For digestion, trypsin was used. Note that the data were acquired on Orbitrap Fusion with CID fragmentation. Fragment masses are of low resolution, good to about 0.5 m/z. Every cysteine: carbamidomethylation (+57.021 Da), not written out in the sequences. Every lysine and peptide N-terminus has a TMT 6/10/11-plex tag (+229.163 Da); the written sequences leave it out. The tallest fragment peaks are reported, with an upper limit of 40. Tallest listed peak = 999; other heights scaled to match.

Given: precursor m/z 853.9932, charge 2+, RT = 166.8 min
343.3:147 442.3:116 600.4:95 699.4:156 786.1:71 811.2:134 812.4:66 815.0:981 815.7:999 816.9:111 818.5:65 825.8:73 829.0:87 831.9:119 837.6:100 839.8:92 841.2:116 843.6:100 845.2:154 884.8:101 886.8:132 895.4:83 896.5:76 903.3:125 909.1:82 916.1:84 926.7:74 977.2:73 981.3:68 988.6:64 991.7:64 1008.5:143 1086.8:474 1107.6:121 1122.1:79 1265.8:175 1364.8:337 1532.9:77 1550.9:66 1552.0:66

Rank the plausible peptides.
LVGTVLNGYLCLR
Match probability: 0.99

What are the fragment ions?
m/z 895.4: y7
m/z 1008.5: y8
m/z 1107.6: y9
m/z 1265.8: y11
m/z 1364.8: y12
m/z 343.3: b1
m/z 442.3: b2
m/z 600.4: b4
m/z 699.4: b5
m/z 926.7: b7
m/z 1532.9: b12
m/z 845.2: prec-H2O++